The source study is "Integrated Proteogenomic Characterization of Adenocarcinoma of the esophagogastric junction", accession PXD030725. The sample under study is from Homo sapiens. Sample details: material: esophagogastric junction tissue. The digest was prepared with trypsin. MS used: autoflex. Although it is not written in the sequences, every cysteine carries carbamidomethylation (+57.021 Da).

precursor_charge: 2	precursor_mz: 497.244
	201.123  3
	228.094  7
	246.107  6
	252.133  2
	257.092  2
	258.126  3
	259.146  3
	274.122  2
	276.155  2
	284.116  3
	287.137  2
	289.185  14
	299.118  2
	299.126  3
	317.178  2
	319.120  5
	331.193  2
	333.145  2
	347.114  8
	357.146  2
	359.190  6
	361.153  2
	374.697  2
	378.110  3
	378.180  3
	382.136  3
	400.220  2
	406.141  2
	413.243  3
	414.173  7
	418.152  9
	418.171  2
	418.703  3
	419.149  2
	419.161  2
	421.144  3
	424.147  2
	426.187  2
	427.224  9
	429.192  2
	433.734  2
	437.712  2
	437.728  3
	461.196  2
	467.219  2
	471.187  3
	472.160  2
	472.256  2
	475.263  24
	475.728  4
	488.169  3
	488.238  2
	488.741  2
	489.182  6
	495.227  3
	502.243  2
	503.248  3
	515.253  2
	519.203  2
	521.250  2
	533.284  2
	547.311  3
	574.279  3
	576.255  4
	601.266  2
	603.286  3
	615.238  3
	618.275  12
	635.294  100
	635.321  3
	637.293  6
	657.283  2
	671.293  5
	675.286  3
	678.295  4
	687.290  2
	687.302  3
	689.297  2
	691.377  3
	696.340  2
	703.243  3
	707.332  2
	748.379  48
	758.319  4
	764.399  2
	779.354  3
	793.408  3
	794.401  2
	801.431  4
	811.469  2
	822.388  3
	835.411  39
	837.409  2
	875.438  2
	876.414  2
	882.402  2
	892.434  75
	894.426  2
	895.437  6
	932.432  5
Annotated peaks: 289.185 (y3 +AAK) | 475.263 (y4 +W) | 635.294 (y5 +C) | 748.379 (y6 +I) | 374.697 (y6²⁺) | 835.411 (y7 +S) | 892.434 (y8 +G) | 246.107 (b3 +TGS) | 359.190 (b4 +I) | 201.123 (y2-NH3) | 618.275 (y5-NH3) | 437.712 (y8-H2O²⁺) | 228.094 (b3-H2O) | 687.290 (b6-H2O) | 758.319 (b7-H2O) | 488.238 (precursor-H2O²⁺) | 274.122 (IC internal) | 319.120 (CW-CO internal) | 347.114 (CW internal) | 361.153 (SIC internal) | 418.152 (CWA internal) | 418.171 (GSIC internal) | 488.741 (precursor-H2O²⁺ 13C)
Putative IDs:
#1 TGSICWAAK [99%]
Formula: C43H68N12O13S
Theoretical neutral mass: 992.4750 Da
Share of listed intensity explained: 63%
Cleavages seen: 6 of 8
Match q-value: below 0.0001
Order not fixed by the main ion series: A7-K9